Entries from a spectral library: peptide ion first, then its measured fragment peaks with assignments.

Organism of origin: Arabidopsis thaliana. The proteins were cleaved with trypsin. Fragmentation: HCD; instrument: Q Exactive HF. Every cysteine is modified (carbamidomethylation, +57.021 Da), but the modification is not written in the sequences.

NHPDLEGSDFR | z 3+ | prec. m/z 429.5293
* 102.055|62 (immonium E)
* 110.072|18 (immonium H)
* 120.081|21 (immonium F)
* 129.103|28
* 130.050|19
* 136.076|165
* 147.113|13
* 175.119|61 (y1)
* 193.098|60
* 213.159|17
* 228.132|15
* 233.092|21
* 235.083|20 (b2-NH3)
* 235.106|14
* 251.104|25
* 252.109|112 (b2)
* 261.125|22
* 268.165|15
* 279.097|15
* 288.876|17
* 289.672|18
* 302.066|27
* 302.108|70
* 317.217|15
* 322.186|161 (y2)
* 332.883|48
* 350.892|150
* 368.903|999
* 372.206|51
* 386.913|89
* 437.215|19 (y3)
* 464.189|66 (b4)
* 481.283|17
* 524.249|13 (y4)
* 577.269|56 (b5)
* 578.336|79
* 581.267|70 (y5)
* 630.393|58
* 645.375|14
* 646.359|43
Chance of being right: 0.99